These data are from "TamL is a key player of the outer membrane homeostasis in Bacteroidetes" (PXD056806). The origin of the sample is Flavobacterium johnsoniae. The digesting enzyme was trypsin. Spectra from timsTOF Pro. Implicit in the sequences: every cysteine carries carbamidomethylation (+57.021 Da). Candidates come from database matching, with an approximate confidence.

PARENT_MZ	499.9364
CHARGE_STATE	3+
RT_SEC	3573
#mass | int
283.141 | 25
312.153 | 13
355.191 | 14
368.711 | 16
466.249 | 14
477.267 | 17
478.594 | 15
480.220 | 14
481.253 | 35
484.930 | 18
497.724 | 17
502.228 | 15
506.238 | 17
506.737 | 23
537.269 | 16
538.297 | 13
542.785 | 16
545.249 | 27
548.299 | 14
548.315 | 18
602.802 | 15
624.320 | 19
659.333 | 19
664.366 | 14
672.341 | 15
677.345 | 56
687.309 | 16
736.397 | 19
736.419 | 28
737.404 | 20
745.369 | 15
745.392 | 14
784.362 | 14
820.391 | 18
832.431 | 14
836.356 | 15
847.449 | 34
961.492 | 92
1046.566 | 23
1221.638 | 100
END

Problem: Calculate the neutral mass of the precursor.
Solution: Neutral mass = 3 × (m/z − 1.00728) = 1496.787 Da.

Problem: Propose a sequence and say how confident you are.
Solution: IYFLNGIEASDKK [99%]

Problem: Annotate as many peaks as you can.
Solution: 477.267: y4, 548.299: y5, 677.345: y6, 847.449: y8, 961.492: y9, 481.253: y9 2+, 1221.638: y11, 659.333: y6-H2O

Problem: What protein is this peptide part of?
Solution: Tetratricopeptide repeat-containing protein (SAMN05444388_1117, A0A1M5T6F1), residues 74 to 86.